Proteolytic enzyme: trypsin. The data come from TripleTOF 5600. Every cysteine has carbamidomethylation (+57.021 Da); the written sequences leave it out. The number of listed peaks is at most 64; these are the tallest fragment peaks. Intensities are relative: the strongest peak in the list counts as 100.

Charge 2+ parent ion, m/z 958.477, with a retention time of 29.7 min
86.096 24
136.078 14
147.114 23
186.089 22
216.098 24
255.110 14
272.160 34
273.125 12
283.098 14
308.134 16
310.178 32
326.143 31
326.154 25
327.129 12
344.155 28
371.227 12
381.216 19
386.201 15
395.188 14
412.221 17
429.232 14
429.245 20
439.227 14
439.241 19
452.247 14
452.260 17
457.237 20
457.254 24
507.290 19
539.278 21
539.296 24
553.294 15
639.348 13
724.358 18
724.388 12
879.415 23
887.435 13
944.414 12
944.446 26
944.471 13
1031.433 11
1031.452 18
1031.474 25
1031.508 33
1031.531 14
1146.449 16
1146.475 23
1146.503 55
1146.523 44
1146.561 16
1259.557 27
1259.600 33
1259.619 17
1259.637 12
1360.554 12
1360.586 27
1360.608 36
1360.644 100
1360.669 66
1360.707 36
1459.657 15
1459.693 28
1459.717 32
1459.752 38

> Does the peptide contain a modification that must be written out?
The answer is no.

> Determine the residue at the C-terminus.
That is lysine (K).

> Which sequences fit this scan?
1. ANTGLVTLDSGYGNTAAYK: 0.99

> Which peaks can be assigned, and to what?
86.096 immonium L/I; 136.078 immonium Y; 147.114 y1; 186.089 b2; 216.098 int NT; 272.160 int TGL; 310.178 y2; 326.143 b4-H2O; 327.129 b4-NH3; 344.155 b4; 371.227 int TGLV; 381.216 y3; 386.201 int NTGL; 429.232 int VTLD; 429.245 a5; 439.227 b5-H2O; 452.247 y4; 457.237 b5; 539.278 b6-NH3; 553.294 y5; 639.348 b7-H2O; 724.358 y7; 887.435 y8; 944.446 y9; 1031.474 y10; 1146.503 y11; 1259.600 y12; 1360.644 y13; 1459.717 y14

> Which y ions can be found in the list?
y1, y2, y3, y4, y5, y7, y8, y9, y10, y11, y12, y13 and y14.